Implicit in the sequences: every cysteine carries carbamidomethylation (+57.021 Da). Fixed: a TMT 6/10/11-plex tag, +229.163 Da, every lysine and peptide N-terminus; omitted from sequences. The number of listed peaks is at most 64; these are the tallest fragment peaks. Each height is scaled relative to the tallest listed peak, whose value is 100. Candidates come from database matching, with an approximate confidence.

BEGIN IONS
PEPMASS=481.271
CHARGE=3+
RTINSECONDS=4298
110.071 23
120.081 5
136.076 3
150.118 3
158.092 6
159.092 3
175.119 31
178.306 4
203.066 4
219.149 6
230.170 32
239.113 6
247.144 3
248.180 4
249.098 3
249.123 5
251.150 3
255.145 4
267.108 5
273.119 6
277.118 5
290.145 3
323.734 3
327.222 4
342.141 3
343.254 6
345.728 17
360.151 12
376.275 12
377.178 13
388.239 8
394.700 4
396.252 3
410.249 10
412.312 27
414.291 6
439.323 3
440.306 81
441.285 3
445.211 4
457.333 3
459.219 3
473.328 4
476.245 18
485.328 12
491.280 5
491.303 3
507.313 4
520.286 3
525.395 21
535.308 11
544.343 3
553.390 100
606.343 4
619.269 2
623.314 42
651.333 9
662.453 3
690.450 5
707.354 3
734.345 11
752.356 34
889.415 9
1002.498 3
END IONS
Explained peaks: y1 +R = 175.119, y2 +D = 290.145, y3 +S = 377.178, y4 +V = 476.245, y5 +F = 623.314, y6 +E = 752.356, y7 +H = 889.415, y7^2 = 445.211, y8 +L = 1002.498, b1 +P = 327.222, b2 +L = 440.306, b3 +L = 553.390, b4 +H = 690.450, b4^2 = 345.728, b5^2 +E = 410.249, y1-NH3 = 158.092, y2-NH3 = 273.119, y3-NH3 = 360.151, y4-NH3 = 459.219, y6-H2O = 734.345, a2 = 412.312, a3 = 525.395, a4 = 662.453, int SD = 203.066, int FV-CO = 219.149, int HE-CO = 239.113, int FV = 247.144, int HE-H2O = 249.098, int EF-CO = 249.123, int LH = 251.150, int HE = 267.108, int EF = 277.118, imm H = 110.071, imm F = 120.081, cleaved tag = 230.170
Candidates, best first:
#1 PLLHEFVSDR - 0.99
Modifications: only the fixed ones | Molecular formula: C63[13C]4H105N16[15N]O18 | Theoretical neutral mass: 1440.7928 Da | Bond coverage: 9 of 9 | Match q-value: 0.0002 | Neutral mass: 1440.791 Da

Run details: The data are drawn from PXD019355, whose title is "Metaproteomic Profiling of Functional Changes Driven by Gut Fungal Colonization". The sample under study is from Mus musculus. Jejunal tissue lysed by bead-beating, trypsin digested, TMT 6-plex labelled, C18 nanoLC 120 min gradient, Orbitrap Fusion Lumos with MS2 and MS3 (SPS) acquisition. Experimental condition: material: jejunal tissue. The protein sample was treated with trypsin for digestion. Peptides were fragmented with HCD and the spectra were recorded on Orbitrap Fusion Lumos.